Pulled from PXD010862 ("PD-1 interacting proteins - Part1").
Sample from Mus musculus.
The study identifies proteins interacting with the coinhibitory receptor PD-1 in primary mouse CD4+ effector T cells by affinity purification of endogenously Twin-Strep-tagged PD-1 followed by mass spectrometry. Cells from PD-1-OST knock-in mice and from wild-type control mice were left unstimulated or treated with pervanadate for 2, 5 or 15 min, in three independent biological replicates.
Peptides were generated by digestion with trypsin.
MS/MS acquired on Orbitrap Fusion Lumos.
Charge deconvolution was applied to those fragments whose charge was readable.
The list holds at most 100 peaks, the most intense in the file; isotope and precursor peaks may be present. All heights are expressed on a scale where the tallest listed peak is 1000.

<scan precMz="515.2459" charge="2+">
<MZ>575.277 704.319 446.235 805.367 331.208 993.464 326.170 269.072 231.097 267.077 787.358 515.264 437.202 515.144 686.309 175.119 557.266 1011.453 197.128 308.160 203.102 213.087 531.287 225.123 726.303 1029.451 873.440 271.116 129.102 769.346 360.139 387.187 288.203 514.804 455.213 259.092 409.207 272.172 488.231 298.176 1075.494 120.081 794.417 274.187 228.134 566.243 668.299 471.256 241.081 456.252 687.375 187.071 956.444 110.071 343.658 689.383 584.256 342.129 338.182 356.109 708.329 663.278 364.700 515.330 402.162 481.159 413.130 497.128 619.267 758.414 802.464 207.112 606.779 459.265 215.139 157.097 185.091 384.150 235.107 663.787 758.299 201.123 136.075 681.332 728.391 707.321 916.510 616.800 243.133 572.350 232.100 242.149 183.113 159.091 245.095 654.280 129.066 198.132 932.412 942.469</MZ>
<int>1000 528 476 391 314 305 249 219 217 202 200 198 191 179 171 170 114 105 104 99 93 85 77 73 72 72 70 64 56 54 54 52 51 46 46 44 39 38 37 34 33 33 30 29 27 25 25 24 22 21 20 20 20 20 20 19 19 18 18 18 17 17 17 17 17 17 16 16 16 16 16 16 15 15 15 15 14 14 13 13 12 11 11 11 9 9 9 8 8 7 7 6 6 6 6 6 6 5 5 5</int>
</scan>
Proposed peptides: {"[Gln->pyro-Glu]-QLTEEDGVR": "99%"}
Elemental formula: C42H68N12O18
Share of listed intensity explained: 65%
Cleavages seen: 7 of 8
Protein match: Acetyl-CoA carboxylase 1 (Acaca, Q5SWU9)
Position in protein: 2276-2284
Taxon: Mus musculus
Measured neutral mass: 1028.477 Da
Order not shown by the fragments: Q1-L2
What each peak is:
129.102 internal GV-CO
157.097 internal GV
175.119 y1
197.128 a2
198.132 a2 iso1
203.102 internal TE-CO
207.112 b2-H2O
213.087 internal TE-H2O
215.139 internal LT
225.123 b2
231.097 internal TE
232.100 internal TE iso1
241.081 internal EE-H2O
259.092 internal EE
274.187 y2
298.176 a3
308.160 b3-H2O
326.170 b3
331.208 y3
342.129 internal TEE-H2O
343.658 y6-H2O++
360.139 internal TEE
437.202 b4-H2O
446.235 y4
455.213 b4
557.266 y5-H2O
566.243 b5-H2O
575.277 y5
584.256 b5
686.309 y6-H2O
704.319 y6
787.358 y7-H2O
805.367 y7